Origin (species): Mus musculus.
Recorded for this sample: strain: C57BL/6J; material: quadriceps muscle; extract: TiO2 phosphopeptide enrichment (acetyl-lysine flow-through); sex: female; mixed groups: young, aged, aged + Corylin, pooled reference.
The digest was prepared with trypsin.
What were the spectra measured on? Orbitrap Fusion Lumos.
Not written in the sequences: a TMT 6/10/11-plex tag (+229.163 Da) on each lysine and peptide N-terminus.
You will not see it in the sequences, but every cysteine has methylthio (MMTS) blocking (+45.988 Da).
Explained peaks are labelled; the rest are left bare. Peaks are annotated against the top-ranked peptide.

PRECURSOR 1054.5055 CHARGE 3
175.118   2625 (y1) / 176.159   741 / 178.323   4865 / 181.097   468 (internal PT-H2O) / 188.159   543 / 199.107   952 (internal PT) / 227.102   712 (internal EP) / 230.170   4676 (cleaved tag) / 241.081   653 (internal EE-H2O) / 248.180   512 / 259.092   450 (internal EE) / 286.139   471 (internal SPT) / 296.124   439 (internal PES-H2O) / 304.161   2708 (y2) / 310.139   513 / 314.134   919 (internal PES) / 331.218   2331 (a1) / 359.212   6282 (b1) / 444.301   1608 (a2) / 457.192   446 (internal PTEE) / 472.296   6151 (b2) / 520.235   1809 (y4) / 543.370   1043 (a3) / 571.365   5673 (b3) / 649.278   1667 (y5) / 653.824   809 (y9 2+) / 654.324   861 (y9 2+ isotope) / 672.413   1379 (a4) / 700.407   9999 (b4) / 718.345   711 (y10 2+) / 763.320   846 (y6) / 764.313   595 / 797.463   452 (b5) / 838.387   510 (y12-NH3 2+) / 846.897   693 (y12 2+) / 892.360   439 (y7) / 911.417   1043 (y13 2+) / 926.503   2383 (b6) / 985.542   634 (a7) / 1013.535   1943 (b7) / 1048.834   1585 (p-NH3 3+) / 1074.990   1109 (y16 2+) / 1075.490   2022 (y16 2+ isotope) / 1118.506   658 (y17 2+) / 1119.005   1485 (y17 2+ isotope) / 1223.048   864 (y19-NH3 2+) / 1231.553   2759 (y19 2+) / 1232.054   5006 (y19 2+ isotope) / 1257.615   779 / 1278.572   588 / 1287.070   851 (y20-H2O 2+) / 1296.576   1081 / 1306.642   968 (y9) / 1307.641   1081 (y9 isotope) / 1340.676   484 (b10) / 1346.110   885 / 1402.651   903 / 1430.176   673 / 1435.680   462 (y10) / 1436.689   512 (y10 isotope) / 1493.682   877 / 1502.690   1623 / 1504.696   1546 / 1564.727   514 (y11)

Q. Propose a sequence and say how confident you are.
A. ELVEPESPTEEQEQ[+0.9840]GKENESEER (98%)

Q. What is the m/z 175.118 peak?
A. m/z 175.118, ion y1, the last residue (R), charge 1+.

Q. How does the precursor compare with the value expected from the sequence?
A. A theoretical m/z of 1054.5052 puts the error at +0.3 ppm.

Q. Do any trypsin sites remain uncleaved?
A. Missed sites: 1, after K16.

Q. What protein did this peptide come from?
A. Smoothelin-like protein 1 (Smtnl1, Q99LM3), residues 209 to 231.